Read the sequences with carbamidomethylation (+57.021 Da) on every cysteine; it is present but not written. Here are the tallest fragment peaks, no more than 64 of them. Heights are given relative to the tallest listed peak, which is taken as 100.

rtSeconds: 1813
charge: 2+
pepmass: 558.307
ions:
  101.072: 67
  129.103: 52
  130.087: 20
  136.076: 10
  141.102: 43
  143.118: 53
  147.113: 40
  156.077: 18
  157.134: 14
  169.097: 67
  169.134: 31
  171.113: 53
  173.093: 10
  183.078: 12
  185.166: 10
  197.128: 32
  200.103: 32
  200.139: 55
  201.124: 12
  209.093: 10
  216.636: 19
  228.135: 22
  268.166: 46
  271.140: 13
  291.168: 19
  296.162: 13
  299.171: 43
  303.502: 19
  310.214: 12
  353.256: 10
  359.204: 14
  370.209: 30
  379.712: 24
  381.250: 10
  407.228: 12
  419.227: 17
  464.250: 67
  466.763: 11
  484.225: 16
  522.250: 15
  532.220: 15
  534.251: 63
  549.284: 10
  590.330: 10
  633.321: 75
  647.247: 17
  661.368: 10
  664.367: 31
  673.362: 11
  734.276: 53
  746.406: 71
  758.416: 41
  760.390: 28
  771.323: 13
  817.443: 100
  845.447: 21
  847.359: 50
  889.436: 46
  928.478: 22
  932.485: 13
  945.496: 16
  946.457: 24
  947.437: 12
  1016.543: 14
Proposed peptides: {"VAQALVDQSGK": "near certain"}
Chemical formula: C47H82N14O17 | Theoretical neutral mass: 1114.5982 Da | Protein: Outer membrane lipoprotein carrier protein LolA (KB449_20675, A0ABT6TL09) | Observed mass: 1114.599 Da
Fragment ions:
| m/z | ion |
|---|---|
| 101.072 | Imm-Q |
| 129.103 | y1-H2O |
| 130.087 | y1-NH3 |
| 143.118 | a2 |
| 147.113 | y1 |
| 171.113 | b2 |
| 271.140 | internal AQA |
| 291.168 | y3 |
| 299.171 | b3 |
| 370.209 | b4 |
| 419.227 | y4 |
| 464.250 | y9-H2O++ |
| 534.251 | y5 |
| 633.321 | y6 |
| 746.406 | y7 |
| 817.443 | y8 |
| 928.478 | y9-NH3 |
| 945.496 | y9 |
| 1016.543 | y10 |

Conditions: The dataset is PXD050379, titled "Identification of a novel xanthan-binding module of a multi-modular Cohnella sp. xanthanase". The analysed material came from Cohnella sp. Experimental condition: strain: 56 VKM B-36720; genome: JAZDQE000000000; material: culture supernatant (secretome); extract: in-gel tryptic digest. Protease: trypsin. Fragmentation: HCD; instrument: Q Exactive HF.